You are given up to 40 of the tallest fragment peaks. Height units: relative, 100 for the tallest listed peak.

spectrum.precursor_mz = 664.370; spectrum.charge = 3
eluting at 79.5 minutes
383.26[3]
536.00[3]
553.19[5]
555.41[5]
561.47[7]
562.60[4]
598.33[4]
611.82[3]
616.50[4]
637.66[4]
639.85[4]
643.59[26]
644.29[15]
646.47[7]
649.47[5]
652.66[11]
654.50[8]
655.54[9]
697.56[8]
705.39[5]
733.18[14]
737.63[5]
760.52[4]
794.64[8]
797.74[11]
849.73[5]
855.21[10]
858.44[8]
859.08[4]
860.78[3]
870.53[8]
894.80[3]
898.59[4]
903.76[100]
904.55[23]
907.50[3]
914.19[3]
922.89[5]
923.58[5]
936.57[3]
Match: (cam)-KPDEIRPLDSEVGILPR (confidence 0.50) / K(cam)PDEIRPLDSEVGILPR (confidence 0.35)
The doubt is over which residue is modified.
Source protein: Polyribonucleotide nucleotidyltransferase (pnp, A6QGH3)
Protein positions: 324-340
Measured neutral mass: 1990.088 Da
Assigned peaks (first sequence): 555.41 y5, 654.50 y6, 870.53 y8, 598.33 y11++, 733.18 y13++, 797.74 y14++, 855.21 y15++, 903.76 y16++, 561.47 b9++

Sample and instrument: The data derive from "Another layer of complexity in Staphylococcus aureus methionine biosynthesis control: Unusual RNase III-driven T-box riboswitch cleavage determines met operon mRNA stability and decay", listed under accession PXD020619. Sample origin: Staphylococcus aureus subsp. aureus str. Newman. Experimental condition: strain: Newman; material: cells; medium: chemically defined medium without methionine; treatment: methionine addition after methionine deprivation; dose: 10 mM methionine; time: 240 min after methionine addition; method: Orbitrap Elite, label-free. Digestion: trypsin. Method used for fragmentation: CID. Fragment tolerance: 0.5 m/z.